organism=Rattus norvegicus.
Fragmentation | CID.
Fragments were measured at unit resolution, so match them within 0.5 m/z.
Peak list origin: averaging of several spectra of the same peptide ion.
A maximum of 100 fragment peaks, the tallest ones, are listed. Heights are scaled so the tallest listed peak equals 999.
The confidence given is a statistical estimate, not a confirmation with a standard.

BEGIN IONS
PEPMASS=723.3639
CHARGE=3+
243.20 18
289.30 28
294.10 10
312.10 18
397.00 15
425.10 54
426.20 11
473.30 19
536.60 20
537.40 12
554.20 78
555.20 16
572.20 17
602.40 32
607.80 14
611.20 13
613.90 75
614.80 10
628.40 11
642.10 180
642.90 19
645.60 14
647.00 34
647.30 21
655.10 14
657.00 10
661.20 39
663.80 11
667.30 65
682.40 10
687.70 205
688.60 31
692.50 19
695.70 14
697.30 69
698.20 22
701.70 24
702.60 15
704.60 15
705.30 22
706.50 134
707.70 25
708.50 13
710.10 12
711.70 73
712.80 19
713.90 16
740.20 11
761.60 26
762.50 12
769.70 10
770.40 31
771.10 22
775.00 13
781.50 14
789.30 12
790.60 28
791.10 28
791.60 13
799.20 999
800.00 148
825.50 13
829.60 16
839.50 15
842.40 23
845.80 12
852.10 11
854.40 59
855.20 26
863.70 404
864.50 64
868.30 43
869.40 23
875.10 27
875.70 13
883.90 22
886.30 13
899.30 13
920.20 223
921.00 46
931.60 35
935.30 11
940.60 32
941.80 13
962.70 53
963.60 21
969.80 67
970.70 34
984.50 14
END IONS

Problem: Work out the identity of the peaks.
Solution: 289.30 [y3 +GGR]; 602.40 [y6 +EAL]; 642.10 [y11++]; 706.50 [y12++ +E]; 799.20 [y14++ +GQ]; 863.70 [y15++ +E]; 920.20 [y16++ +L]; 883.90 [b15++]; 940.60 [b16++ +L]

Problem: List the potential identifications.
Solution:
1. ETVLEGQEPLHFWEALGGR, confident, 99%

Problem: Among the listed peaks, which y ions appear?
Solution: y3, y6, y11, y12, y14, y15 and y16.

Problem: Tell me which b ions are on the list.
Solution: b15 and b16.

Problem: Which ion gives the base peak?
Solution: The peak at m/z 799.20 comes from y14++, that is, the last 14 residues (GQEPLHFWEALGGR), charge 2+.